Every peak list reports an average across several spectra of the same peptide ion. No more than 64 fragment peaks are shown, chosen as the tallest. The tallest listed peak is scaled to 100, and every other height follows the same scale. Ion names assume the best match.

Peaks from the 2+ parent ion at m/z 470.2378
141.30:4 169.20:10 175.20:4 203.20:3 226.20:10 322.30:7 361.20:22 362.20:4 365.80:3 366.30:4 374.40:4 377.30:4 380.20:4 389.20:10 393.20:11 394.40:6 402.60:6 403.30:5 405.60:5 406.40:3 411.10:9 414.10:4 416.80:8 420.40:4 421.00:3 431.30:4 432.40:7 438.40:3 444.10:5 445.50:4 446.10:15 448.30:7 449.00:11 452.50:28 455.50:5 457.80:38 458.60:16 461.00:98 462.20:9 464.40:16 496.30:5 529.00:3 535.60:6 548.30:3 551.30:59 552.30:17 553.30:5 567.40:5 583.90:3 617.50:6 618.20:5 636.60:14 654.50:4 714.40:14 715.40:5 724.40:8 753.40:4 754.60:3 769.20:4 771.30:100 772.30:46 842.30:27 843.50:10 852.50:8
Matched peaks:
175.20  y1 +R
322.30  y2 +F
393.20  y3 +A
464.40  y4 +A
551.30  y5 +S
714.40  y6 +Y
771.30  y7 +G
842.30  y8 +A
169.20  b2 +PA
226.20  b3 +G
389.20  b4 +Y
618.20  b7 +SAA
753.40  y7-H2O
361.20  a4
461.00  precursor-H2O++
552.30  y5 isotope
715.40  y6 isotope
772.30  y7 isotope
Top candidate: PAGYSAAFR (0.99)
Mods: none
Molecular formula: C43H62N12O12
Theoretical neutral mass: 938.4610 Da
Organism: Escherichia coli

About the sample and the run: The sample was sourced from Escherichia coli. Peptide fragmentation: CID. Fragment masses are of low resolution, good to about 0.5 m/z.